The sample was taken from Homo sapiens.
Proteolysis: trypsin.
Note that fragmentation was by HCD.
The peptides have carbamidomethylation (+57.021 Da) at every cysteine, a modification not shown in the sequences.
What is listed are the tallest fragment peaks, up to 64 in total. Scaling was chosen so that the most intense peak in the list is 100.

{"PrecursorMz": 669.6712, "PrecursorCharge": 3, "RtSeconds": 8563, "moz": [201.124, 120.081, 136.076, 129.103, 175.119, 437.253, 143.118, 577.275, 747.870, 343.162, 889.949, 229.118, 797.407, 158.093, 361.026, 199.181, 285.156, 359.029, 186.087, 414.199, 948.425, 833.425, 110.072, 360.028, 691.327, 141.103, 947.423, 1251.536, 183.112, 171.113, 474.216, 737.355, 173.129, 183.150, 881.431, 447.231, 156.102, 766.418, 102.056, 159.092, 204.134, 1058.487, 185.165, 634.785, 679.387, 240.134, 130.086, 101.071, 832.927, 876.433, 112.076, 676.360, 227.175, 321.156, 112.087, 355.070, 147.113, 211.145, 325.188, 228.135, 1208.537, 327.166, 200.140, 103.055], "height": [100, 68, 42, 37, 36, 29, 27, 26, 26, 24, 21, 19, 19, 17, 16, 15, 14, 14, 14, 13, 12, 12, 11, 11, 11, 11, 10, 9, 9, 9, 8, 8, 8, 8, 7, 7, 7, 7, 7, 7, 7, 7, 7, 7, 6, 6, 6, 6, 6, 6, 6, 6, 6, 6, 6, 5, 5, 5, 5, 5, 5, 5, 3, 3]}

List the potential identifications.
- DINAVLIDMERQGDVYR	confident, 99%

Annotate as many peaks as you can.
immonium Q at 101.071, immonium E at 102.056, immonium R-NH3 at 112.087, immonium Y at 136.076, int(AV-CO) at 143.118, y1-NH3 at 158.093, int(AV) at 171.113, y1 at 175.119, int(NA) at 186.087, int(LI-CO) at 199.181, int(IN-CO) at 200.140, a2 at 201.124, int(LI) at 227.175, int(IN) at 228.135, b2 at 229.118, int(NAV) at 285.156, y2-NH3 at 321.156, b3 at 343.162, b4 at 414.199, y3 at 437.253, y7(2+) at 447.231, y9(2+) at 577.275, y10(2+) at 634.785, y11(2+) at 691.327, y6 at 737.355, y12(2+) at 747.870, y13(2+) at 797.407, y14(2+) at 832.927, y14(2+) 13C at 833.425, y7-NH3 at 876.433, y15-NH3(2+) at 881.431, y15(2+) at 889.949, y10-NH3 at 1251.536

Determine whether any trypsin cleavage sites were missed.
Total missed: 1 (after R11).

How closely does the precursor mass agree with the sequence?
Calculated m/z: 669.6703; error: +1.3 ppm.

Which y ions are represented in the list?
y1, y3, y6, y7, y9, y10, y11, y12, y13, y14 and y15.